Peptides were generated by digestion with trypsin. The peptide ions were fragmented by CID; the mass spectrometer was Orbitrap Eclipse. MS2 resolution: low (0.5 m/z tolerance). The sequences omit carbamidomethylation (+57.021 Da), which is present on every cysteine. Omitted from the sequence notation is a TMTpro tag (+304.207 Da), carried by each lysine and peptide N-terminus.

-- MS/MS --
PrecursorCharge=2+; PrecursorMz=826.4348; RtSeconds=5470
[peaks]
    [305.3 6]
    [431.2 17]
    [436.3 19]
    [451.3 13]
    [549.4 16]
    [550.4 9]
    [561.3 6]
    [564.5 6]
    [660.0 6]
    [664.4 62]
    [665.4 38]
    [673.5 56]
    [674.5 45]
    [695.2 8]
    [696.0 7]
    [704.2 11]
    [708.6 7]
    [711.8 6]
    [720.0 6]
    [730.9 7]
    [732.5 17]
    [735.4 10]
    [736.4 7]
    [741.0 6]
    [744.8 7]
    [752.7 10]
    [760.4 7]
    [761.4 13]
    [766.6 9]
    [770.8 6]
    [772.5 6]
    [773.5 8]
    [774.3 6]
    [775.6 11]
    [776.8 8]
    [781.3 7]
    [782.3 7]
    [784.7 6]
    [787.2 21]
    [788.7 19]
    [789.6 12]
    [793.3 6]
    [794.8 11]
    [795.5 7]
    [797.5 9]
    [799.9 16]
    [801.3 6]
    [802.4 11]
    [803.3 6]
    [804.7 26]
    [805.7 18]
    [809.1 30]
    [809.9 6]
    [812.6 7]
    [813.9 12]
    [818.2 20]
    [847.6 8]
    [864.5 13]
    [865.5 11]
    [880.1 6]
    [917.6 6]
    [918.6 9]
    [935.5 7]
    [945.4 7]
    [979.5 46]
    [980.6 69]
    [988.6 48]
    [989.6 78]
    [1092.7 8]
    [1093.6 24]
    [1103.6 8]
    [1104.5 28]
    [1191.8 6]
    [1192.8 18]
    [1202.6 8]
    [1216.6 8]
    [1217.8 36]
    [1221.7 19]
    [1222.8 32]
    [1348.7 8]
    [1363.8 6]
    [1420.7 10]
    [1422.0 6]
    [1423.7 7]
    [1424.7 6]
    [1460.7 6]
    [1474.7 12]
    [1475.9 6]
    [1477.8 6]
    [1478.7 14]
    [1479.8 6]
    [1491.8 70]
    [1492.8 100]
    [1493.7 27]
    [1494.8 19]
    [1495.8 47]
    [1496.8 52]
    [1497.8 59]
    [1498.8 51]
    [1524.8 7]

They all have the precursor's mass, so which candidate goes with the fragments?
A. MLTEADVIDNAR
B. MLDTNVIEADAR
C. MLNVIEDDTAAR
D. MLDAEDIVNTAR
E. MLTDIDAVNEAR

Selected: D, MLDAEDIVNTAR. The b and y ion matches total 6 for A, 10 for B, 7 for C, 15 for D and 6 for E.

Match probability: 0.99
Ions assigned: 436.3 [b1], 549.4 [b2], 664.4 [b3], 673.5 [y6], 735.4 [b4], 864.5 [b5], 917.6 [y8], 979.5 [b6], 988.6 [y9], 1092.7 [b7], 1103.6 [y10], 1191.8 [b8], 1216.6 [y11], 1460.7 [b11-NH3], 1477.8 [b11]